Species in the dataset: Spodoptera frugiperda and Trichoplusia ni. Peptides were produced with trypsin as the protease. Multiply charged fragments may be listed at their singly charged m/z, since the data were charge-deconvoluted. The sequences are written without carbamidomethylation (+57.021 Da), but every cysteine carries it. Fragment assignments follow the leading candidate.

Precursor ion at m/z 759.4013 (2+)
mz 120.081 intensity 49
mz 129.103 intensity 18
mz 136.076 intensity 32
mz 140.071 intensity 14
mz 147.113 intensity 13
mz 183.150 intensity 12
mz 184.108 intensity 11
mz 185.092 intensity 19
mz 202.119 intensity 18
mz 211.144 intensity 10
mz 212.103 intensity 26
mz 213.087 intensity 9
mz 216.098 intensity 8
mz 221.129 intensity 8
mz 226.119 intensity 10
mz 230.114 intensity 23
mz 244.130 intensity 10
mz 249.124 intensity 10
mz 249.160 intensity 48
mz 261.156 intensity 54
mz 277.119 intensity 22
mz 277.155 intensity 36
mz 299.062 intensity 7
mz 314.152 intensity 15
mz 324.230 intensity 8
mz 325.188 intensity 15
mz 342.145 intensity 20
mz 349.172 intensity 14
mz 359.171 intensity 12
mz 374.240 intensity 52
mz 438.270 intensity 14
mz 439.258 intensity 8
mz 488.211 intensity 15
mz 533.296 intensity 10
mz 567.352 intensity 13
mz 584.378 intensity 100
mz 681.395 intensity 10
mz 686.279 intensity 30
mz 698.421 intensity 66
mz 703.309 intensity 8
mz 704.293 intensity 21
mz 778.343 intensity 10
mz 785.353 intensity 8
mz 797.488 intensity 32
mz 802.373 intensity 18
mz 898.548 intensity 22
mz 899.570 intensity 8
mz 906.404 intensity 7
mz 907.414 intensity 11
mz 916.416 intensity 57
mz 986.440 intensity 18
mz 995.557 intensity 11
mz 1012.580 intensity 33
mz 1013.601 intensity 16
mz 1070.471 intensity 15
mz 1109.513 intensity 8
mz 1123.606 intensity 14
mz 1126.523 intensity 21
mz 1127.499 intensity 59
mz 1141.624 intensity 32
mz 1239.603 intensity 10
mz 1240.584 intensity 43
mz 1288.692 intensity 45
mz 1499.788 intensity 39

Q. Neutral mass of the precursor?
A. 1516.788 Da, found by subtracting 1.00728 from the m/z and multiplying the difference by 2.

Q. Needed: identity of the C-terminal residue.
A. K (lysine).

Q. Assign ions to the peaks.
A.
imm(F) 120.081
y1-H2O 129.103
y1 147.113
int(PI-CO) 183.150
a2 202.119
int(PI) 211.144
b2-H2O 212.103
b2-NH3 213.087
int(NT) 216.098
int(TF-CO) 221.129
b2 230.114
y2-NH3 244.130
int(TF) 249.124
y2 261.156
int(FE) 277.119
int(PIL) 324.230
int(NPI) 325.188
b3-H2O 359.171
y3 374.240
int(NPIL) 438.270
b4-H2O 488.211
y5-NH3 567.352
y5 584.378
y6-NH3 681.395
y6 698.421
b6-H2O 703.309
b6-NH3 704.293
y7 797.488
b7-H2O 802.373
b8-H2O 916.416
y9-NH3 995.557
y9 1012.580
y10-H2O 1123.606
y10 1141.624
y11 1288.692

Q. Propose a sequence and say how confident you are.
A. QTFENTVNPILNK
Reliability: 99%
Alternative assignments: none in contention

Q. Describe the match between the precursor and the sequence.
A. The mass error is -0.3 ppm, as the calculated m/z is 759.4016.

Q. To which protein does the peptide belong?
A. 97 kDa heat shock protein isoform X1 (LOC118263319, A0A9R0E939, Spodoptera frugiperda), residues 789 to 801 (other genes whose proteins hold it: 3).

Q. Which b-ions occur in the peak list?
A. b2.

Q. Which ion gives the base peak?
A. Peak at m/z 584.378, assigned y5: the last 5 residues (PILNK), charge 1+.